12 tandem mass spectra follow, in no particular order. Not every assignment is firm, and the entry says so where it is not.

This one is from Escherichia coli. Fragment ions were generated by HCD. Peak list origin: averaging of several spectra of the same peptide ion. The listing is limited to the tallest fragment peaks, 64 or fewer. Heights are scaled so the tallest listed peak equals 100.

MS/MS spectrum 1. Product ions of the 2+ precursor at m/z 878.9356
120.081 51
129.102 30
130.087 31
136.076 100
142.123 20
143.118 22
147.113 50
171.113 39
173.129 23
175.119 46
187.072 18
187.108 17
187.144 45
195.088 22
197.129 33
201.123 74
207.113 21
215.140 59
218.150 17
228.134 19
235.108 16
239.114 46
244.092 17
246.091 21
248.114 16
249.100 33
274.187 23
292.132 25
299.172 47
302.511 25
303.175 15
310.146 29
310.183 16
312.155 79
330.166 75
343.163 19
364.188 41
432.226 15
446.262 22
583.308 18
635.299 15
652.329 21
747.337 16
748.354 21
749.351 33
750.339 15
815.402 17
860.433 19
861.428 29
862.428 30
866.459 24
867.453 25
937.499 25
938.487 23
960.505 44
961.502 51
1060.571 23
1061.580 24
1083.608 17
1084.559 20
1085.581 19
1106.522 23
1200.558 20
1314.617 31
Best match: ITDLN(+0.98)DFATINEVYK
P(correct): 0.95
Monoisotopic mass: 1755.8567 Da
Protein match: Putative reactive intermediate deaminase TdcF (tdcF, P0AGL2)
Position in protein: 78-92
Peak assignments: 120.081 is imm. F, 129.102 is y1-H2O, 130.087 is y1-NH3, 136.076 is imm. Y, 147.113 is y1, 187.144 is a2, 197.129 is b2-H2O, 215.140 is b2, 312.155 is b3-H2O, 330.166 is b3, 343.163 is internal-NEV, 635.299 is y5-NH3, 652.329 is y5, 866.459 is y7, 867.453 is y7 isotope, 937.499 is y8, 938.487 is y8 isotope, 1084.559 is y9, 1314.617 is y11

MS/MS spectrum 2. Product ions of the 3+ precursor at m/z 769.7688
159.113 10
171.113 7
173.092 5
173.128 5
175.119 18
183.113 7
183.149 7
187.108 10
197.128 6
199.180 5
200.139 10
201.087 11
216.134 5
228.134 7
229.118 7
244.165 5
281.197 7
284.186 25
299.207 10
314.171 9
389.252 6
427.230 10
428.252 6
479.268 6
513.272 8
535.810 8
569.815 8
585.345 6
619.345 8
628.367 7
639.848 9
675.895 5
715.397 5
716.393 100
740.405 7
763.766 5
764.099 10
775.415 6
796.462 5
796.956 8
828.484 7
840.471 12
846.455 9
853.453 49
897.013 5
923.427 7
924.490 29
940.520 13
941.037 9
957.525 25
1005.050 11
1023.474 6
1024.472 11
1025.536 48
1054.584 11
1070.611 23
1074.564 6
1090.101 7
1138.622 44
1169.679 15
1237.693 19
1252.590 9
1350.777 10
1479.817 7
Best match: KAVESLSLELVLTAHPTEITR
P(correct): 0.99
Monoisotopic mass: 2306.2846 Da
Protein match: Phosphoenolpyruvate carboxylase (ppc, P00864)
Position in protein: 124-144
Peak assignments: 171.113 is internal-AV, 173.092 is internal-TA, 175.119 is y1, 183.113 is b2-NH3, 200.139 is b2, 229.118 is internal-VE, 281.197 is b3-H2O, 299.207 is b3, 389.252 is y3, 427.230 is y7++, 428.252 is b4, 479.268 is b9++, 513.272 is y9++, 535.810 is b10++, 569.815 is y10++, 585.345 is b11++, 619.345 is y5, 628.367 is b6, 675.895 is y12++, 715.397 is b7, 716.393 is y6, 763.766 is parent-H2O+++, 764.099 is parent-NH3+++, 796.462 is b15++, 796.956 is y14++, 828.484 is b8, 840.471 is y15++, 853.453 is y7, 897.013 is y16++, 924.490 is y8, 940.520 is y17++, 941.037 is y17++ isotope, 957.525 is b9, 1005.050 is y18++, 1025.536 is y9, 1054.584 is y19++, 1070.611 is b10, 1090.101 is y20++, 1138.622 is y10, 1169.679 is b11, 1237.693 is y11, 1350.777 is y12, 1479.817 is y13

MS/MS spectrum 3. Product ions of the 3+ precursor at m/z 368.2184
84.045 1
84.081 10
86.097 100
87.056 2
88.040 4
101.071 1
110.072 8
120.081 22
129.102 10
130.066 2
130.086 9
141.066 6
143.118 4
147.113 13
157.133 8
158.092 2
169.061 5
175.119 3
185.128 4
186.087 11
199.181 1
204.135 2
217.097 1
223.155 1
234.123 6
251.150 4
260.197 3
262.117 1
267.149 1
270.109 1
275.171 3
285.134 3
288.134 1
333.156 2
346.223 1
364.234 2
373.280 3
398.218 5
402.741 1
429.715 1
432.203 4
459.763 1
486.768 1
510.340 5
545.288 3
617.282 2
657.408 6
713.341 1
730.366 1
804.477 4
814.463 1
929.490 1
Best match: IANFFHLIK
P(correct): 0.99
Monoisotopic mass: 1101.6335 Da
Peak assignments: 84.081 is imm. K-NH3, 86.097 is imm. L/I, 87.056 is imm. N, 110.072 is imm. H, 120.081 is imm. F, 129.102 is y1-H2O, 130.086 is y1-NH3, 147.113 is y1, 157.133 is a2, 158.092 is internal-AN-CO, 185.128 is b2, 186.087 is internal-AN, 223.155 is internal-HL-CO, 234.123 is internal-NF-CO, 251.150 is internal-HL, 260.197 is y2, 262.117 is internal-NF, 285.134 is internal-FH, 333.156 is internal-ANF, 364.234 is internal-HLI, 373.280 is y3, 398.218 is internal-FHL, 402.741 is y6++, 432.203 is internal-FFH, 459.763 is y7++, 486.768 is y8-NH3++, 510.340 is y4, 545.288 is internal-FFHL, 657.408 is y5, 713.341 is b6-NH3, 730.366 is b6, 804.477 is y6

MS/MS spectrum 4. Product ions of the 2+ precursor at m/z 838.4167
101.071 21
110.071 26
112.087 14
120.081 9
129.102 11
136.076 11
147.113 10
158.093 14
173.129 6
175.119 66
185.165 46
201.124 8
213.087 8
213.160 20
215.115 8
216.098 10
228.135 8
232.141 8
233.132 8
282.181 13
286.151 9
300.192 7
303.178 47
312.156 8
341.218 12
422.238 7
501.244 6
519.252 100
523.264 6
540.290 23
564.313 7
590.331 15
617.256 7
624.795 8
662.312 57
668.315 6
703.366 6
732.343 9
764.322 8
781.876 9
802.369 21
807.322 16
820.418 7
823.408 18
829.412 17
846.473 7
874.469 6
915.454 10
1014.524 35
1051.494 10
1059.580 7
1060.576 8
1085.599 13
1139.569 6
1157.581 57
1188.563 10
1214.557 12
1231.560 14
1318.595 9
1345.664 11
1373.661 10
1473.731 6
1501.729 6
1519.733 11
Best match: IVQSPDVIPADSEAGR with a sodium ion in place of a proton (+21.982 Da) (unlocalised)
P(correct): 0.99
Protein match: Protein YdgH (ydgH, P76177)
Position in protein: 181-196
Peak assignments: 101.071 is imm. Q, 112.087 is imm. R-NH3, 158.093 is y1-NH3, 175.119 is y1, 185.165 is a2, 213.160 is b2, 215.115 is y2-NH3, 216.098 is internal-QS, 228.135 is internal-VQ, 232.141 is y2, 282.181 is internal-IPA, 286.151 is y3-NH3, 303.178 is y3, 341.218 is b3, 501.244 is y5-H2O, 519.252 is y5, 617.256 is y6-NH3, 624.795 is y12++, 662.312 is b6, 668.315 is y13++, 732.343 is y14++, 781.876 is y15++, 802.369 is y8, 829.412 is parent-H2O++, 846.473 is a8, 874.469 is b8, 915.454 is y9, 1014.524 is y10, 1139.569 is b11-H2O, 1157.581 is b11, 1231.560 is y12-NH3, 1318.595 is y13-NH3, 1345.664 is a13, 1373.661 is b13, 1473.731 is a15, 1501.729 is b15

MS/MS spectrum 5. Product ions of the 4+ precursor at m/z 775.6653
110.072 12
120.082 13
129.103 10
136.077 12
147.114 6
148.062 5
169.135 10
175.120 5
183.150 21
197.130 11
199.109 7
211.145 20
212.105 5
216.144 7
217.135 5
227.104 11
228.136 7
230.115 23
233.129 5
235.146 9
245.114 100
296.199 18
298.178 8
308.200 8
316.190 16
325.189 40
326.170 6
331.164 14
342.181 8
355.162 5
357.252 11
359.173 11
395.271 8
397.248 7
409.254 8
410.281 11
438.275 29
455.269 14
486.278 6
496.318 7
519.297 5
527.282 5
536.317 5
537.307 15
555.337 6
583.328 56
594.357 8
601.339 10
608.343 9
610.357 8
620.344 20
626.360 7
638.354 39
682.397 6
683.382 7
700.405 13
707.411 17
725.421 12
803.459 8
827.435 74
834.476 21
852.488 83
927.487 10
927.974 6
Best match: IPPEVLTSLN(+0.98)SIDDPARLADTIAAHMPLK
P(correct): 0.60
Peak assignments: 110.072 is imm. H, 129.103 is y1-H2O, 147.114 is y1, 183.150 is a2, 211.145 is b2, 308.200 is b3, 357.252 is y3, 536.317 is b5

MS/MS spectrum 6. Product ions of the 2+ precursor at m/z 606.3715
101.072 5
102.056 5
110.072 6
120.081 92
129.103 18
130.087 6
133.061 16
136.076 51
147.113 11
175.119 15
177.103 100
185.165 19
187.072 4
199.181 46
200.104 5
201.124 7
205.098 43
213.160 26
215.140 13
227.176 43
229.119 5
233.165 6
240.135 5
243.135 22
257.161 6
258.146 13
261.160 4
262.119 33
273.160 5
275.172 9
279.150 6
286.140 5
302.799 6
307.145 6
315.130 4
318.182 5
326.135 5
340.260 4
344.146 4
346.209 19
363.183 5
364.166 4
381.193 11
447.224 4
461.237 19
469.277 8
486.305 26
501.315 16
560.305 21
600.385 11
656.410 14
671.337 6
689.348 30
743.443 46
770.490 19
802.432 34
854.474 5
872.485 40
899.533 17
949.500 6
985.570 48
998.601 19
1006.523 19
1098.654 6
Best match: ILLESGIPTIR
P(correct): 0.99
Monoisotopic mass: 1210.7285 Da
Peak assignments: 102.056 is imm. E, 175.119 is y1, 199.181 is a2, 227.176 is b2, 240.135 is internal-SGI-H2O, 258.146 is internal-SGI, 340.260 is b3, 469.277 is y4-NH3, 486.305 is y4, 656.410 is y6, 743.443 is y7, 854.474 is y8-H2O, 872.485 is y8, 985.570 is y9, 1098.654 is y10

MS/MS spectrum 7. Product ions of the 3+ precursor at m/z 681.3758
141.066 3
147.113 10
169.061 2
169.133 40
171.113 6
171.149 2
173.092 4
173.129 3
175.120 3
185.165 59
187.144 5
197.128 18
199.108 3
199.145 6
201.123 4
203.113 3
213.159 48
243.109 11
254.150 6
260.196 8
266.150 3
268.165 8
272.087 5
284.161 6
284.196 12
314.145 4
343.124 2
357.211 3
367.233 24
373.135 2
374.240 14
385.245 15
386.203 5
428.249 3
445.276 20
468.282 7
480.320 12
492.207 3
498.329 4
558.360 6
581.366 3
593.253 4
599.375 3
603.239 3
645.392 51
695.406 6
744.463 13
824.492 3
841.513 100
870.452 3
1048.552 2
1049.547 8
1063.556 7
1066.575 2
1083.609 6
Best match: IVATITSN(+0.98)SAGGQPVSLANLK
P(correct): 0.99
Monoisotopic mass: 2041.1055 Da
Protein match: Tryptophanase (tnaA, P0A853)
Position in protein: 191-211
Peak assignments: 147.113 is y1, 169.133 is internal-PV-CO, 171.113 is internal-VA, 173.092 is internal-AT, 173.129 is internal-SL-CO, 185.165 is a2, 197.128 is internal-PV, 201.123 is internal-SL, 213.159 is b2, 243.109 is internal-GGQ, 260.196 is y2, 266.150 is internal-PVS-H2O, 284.161 is internal-PVS, 284.196 is b3, 314.145 is internal-AGGQ, 357.211 is y3-NH3, 367.233 is b4-H2O, 374.240 is y3, 385.245 is b4, 386.203 is internal-SLAN, 428.249 is y4-NH3, 445.276 is y4, 468.282 is internal-PVSLA, 480.320 is b5-H2O, 498.329 is b5, 558.360 is y5, 581.366 is b6-H2O, 599.375 is b6, 645.392 is y6, 744.463 is y7, 824.492 is y8-NH3, 841.513 is y8, 870.452 is b9-H2O, 1083.609 is y11

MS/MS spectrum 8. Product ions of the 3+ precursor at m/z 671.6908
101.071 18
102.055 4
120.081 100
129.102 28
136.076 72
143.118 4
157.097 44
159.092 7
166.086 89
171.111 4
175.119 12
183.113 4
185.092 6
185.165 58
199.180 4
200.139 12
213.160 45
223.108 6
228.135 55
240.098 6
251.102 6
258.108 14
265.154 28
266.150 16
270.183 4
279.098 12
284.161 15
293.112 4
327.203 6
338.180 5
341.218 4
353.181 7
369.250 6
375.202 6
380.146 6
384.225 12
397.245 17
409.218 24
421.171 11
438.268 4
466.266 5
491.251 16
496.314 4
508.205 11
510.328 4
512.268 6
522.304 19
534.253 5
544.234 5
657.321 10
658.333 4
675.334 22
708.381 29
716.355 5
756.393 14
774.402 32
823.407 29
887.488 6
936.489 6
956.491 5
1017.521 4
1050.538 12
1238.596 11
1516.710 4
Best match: IVYDPSVISYEQLLQVF
P(correct): 0.90
Monoisotopic mass: 2012.0506 Da
Protein match: Peptide methionine sulfoxide reductase MsrA (msrA, P0A744)
Position in protein: 99-115
Peak assignments: 101.071 is imm. Q, 102.055 is imm. E, 120.081 is imm. F, 136.076 is imm. Y, 157.097 is internal-PS-CO, 166.086 is y1, 185.092 is internal-PS, 185.165 is a2, 200.139 is internal-QV-CO, 213.160 is b2, 223.108 is internal-SY-CO, 228.135 is internal-QV, 240.098 is internal-EQ-H2O, 251.102 is internal-SY, 258.108 is internal-EQ, 265.154 is y2, 266.150 is internal-PSV-H2O, 279.098 is internal-YD, 284.161 is internal-PSV, 293.112 is internal-YE, 341.218 is internal-LQV, 375.202 is y3-H2O, 380.146 is internal-SYE, 397.245 is internal-PSVI, 421.171 is internal-YEQ, 491.251 is b4, 508.205 is internal-SYEQ, 534.253 is internal-YEQL, 657.321 is b6-H2O, 658.333 is b6-H2O isotope, 675.334 is b6, 756.393 is b7-H2O, 774.402 is b7, 887.488 is b8

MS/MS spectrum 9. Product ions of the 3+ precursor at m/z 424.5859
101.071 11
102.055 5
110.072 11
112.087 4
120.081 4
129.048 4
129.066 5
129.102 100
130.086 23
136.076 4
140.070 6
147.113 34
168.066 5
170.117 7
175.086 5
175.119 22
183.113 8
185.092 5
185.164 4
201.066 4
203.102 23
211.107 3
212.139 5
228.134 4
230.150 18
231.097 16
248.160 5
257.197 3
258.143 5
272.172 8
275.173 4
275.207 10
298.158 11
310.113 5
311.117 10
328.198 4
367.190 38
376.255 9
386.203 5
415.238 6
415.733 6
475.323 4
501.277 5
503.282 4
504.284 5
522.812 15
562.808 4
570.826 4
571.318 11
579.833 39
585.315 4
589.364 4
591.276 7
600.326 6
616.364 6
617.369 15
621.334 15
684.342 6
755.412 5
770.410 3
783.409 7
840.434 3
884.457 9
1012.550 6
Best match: INGREINVTKK
P(correct): 0.99
Monoisotopic mass: 1270.7357 Da
Protein match: ATP-dependent zinc metalloprotease FtsH (ftsH, P0AAI3)
Position in protein: 51-61
Peak assignments: 102.055 is imm. E, 112.087 is imm. R-NH3, 129.102 is y1-H2O, 130.086 is y1-NH3, 147.113 is y1, 211.107 is b2-NH3, 228.134 is b2, 257.197 is y2-H2O, 275.207 is y2, 376.255 is y3, 475.323 is y4, 522.812 is y9++, 570.826 is y10-H2O++, 571.318 is y10-NH3++, 579.833 is y10++, 589.364 is y5

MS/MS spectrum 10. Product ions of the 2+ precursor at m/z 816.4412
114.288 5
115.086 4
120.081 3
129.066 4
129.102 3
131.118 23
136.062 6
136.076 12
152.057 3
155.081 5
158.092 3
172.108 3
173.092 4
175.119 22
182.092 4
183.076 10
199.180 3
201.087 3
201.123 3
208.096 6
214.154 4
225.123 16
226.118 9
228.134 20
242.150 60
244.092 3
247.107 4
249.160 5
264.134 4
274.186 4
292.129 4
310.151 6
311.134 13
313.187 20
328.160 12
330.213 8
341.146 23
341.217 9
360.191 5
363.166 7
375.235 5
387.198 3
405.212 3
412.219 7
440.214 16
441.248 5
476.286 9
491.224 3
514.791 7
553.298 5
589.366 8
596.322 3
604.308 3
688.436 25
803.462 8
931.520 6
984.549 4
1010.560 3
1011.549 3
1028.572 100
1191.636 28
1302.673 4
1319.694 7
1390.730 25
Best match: IQAQYPQDVITTVR
P(correct): 0.99
Monoisotopic mass: 1630.8679 Da
Peak assignments: 136.076 is imm. Y, 158.092 is y1-NH3, 175.119 is y1, 201.123 is internal-TV, 214.154 is a2, 225.123 is b2-NH3, 226.118 is internal-PQ, 242.150 is b2, 244.092 is internal-QD, 264.134 is internal-QY-CO, 274.186 is y2, 292.129 is internal-QY, 313.187 is b3, 328.160 is internal-QAQ, 341.146 is internal-PQD, 363.166 is internal-AQY, 375.235 is y3, 440.214 is internal-PQDV, 441.248 is b4, 476.286 is y4, 491.224 is internal-QAQY, 514.791 is y9++, 553.298 is internal-PQDVI, 589.366 is y5, 596.322 is y10++, 604.308 is b5, 688.436 is y6, 803.462 is y7, 931.520 is y8, 1010.560 is y9-H2O, 1011.549 is y9-NH3, 1028.572 is y9, 1191.636 is y10, 1302.673 is y11-NH3, 1319.694 is y11, 1390.730 is y12

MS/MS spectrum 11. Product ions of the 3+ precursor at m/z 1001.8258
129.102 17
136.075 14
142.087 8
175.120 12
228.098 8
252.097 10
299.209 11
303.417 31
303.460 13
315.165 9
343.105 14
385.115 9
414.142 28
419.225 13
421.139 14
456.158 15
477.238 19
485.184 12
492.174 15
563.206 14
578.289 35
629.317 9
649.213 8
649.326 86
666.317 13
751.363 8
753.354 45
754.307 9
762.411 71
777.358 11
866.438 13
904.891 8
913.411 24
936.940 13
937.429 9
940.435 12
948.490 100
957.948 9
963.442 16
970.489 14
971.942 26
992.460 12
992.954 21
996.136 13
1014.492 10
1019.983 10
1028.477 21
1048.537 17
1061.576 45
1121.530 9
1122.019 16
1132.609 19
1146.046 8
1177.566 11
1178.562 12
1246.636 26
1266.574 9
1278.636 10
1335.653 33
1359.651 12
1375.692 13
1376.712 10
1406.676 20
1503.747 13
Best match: KAVGKGAYEM(+15.99)AYSQQENALWLATSQSR
P(correct): 0.90
Monoisotopic mass: 3002.4556 Da
Protein match: Uncharacterized protein YncE (yncE, P76116)
Position in protein: 37-63
Peak assignments: 136.075 is imm. Y, 175.120 is y1, 299.209 is b3, 477.238 is y4, 578.289 is y5, 649.326 is y6, 762.411 is y7, 948.490 is y8, 963.442 is b18-NH3++, 971.942 is b18++, 996.136 is parent-NH3+++, 1019.983 is b19-NH3++, 1028.477 is b19++, 1061.576 is y9, 1121.530 is b20++, 1122.019 is b20++ isotope, 1132.609 is y10, 1246.636 is y11, 1375.692 is y12, 1376.712 is y12 isotope, 1406.676 is b26-NH3++, 1503.747 is y13

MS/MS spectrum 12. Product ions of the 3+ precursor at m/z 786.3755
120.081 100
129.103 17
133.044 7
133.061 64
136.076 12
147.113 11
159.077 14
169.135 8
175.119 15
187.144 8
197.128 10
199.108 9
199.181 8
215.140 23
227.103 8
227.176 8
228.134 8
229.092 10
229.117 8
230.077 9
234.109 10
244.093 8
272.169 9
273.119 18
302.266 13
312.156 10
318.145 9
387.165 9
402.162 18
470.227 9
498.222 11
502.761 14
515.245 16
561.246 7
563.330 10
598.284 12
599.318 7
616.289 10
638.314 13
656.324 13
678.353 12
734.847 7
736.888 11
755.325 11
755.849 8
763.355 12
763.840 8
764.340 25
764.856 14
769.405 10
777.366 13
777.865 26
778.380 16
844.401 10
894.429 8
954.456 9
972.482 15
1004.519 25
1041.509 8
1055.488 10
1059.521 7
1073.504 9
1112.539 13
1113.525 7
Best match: IEDN(+0.98)VFIGPC(+57.02)VAFTN(+0.98)DKYPR
P(correct): 0.90
Monoisotopic mass: 2356.1045 Da
Peak assignments: 120.081 is imm. F, 133.044 is imm. C(cam), 136.076 is imm. Y, 175.119 is y1, 215.140 is a2, 272.169 is y2, 563.330 is y4, 678.353 is y5, 734.847 is y12++, 763.355 is y13++, 894.429 is y7, 1041.509 is y8, 1112.539 is y9, 1113.525 is y19-H2O++